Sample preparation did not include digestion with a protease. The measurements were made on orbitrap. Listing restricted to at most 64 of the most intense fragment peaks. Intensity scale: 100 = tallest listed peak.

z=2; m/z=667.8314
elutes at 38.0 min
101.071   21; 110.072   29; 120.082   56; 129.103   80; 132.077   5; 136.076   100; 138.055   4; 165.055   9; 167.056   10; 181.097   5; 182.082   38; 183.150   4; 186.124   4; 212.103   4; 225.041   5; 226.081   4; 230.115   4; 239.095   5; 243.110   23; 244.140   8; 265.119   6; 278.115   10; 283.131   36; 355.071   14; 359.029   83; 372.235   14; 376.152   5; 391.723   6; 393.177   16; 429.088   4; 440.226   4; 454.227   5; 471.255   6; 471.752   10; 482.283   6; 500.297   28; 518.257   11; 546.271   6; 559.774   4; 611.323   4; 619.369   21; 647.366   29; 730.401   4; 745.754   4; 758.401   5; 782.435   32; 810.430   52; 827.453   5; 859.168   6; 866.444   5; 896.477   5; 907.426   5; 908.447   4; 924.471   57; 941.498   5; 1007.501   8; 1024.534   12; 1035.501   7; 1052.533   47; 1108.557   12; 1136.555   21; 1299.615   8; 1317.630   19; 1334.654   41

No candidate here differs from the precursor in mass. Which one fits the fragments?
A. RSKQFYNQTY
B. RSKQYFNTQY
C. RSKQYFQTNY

A.

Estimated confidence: secure
Peak annotations: 101.07 -> immonium Q, 120.08 -> immonium F, 136.08 -> immonium Y, 182.08 -> y(1), 212.10 -> int. QT-H2O, 230.12 -> int. QT, 243.11 -> int. NQ, 244.14 -> b(2), 265.12 -> y(2)-H2O, 278.12 -> int. YN, 283.13 -> y(2), 372.24 -> b(3), 393.18 -> y(3)-H2O, 454.23 -> b(7)-NH3++, 482.28 -> b(4)-H2O, 500.30 -> b(4), 518.26 -> b(8)-NH3++, 546.27 -> y(8)++, 619.37 -> a(5), 647.37 -> b(5), 782.44 -> a(6), 810.43 -> b(6), 896.48 -> a(7), 924.47 -> b(7), 1024.53 -> a(8), 1035.50 -> b(8)-NH3, 1052.53 -> b(8), 1136.56 -> b(9)-NH3, 1334.65 -> prec